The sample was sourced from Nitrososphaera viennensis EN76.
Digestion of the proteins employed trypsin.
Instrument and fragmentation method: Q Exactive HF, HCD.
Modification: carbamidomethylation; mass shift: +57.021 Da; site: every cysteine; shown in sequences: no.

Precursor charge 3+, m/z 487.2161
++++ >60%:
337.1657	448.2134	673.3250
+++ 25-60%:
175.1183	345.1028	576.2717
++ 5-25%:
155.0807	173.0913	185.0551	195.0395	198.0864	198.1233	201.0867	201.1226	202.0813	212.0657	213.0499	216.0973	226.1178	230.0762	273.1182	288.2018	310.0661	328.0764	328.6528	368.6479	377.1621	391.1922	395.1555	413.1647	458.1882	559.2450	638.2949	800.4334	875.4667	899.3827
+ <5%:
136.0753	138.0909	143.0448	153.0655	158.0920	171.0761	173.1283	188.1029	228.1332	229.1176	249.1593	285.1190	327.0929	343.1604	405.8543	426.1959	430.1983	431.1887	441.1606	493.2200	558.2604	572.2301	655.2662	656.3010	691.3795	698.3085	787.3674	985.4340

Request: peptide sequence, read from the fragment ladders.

The precursor ion (m/z 487.2161, charge 3+) has a neutral mass of 1458.626 Da.

The y series is read from the C-terminus and starts from water plus a proton (19.018):
y1 175.1183: +156.1005 = R
y3 391.1922: +216.0739 = possibly D + T, or E + S
y4 448.2134: +57.0212 = G
y5 576.2717: +128.0583 = Q
y6 673.3250: +97.0533 = P
y7 787.3674: +114.0424 = N
The whole peptide (MH+) lies 672.27 above the last y ion, matching a gap (residues unknown)

With a proton (1.007) as the starting point, the b ladder from the N-terminus reads:
b2 230.0762: +229.0689 = possibly D + N
b3 345.1028: +115.0266 = D
b4 458.1882: +113.0854 = L/I
b5 572.2301: +114.0419 = N

Between the cleavages of b 572.2301 and y 787.3674, by the precursor mass: 101.04 = T

Sequence with mass gaps: [229.0689 Da]DLNTNPQG[216.0739 Da]R. I and L are not distinguished.

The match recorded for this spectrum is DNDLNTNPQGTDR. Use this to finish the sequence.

229.0689 = DN (calculated 229.070)
216.0739 = TD (calculated 216.075)
Peptide mass: 1458.634 Da (calculated).

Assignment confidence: high, 99%
Peaks accounted for:
158.0920 → y1-NH3
175.1183 → y1
198.1233 → int(PQ-CO)
201.1226 → int(DL-CO)
202.0813 → a2
212.0657 → b2-H2O
213.0499 → b2-NH3
216.0973 → y4-NH3++
226.1178 → int(PQ)
228.1332 → int(LN)
229.1176 → int(DL)
230.0762 → b2
273.1182 → y2-NH3
327.0929 → b3-H2O
328.0764 → b3-NH3
328.6528 → y6-NH3++
337.1657 → y6++
343.1604 → int(NDL)
345.1028 → b3
391.1922 → y3
430.1983 → y4-H2O
431.1887 → y4-NH3
441.1606 → b4-NH3
448.2134 → y4
458.1882 → b4
493.2200 → y9-NH3++
558.2604 → y5-H2O
559.2450 → y5-NH3
572.2301 → b5
576.2717 → y5
655.2662 → b6-H2O
656.3010 → y6-NH3
673.3250 → y6
787.3674 → y7
985.4340 → y9-NH3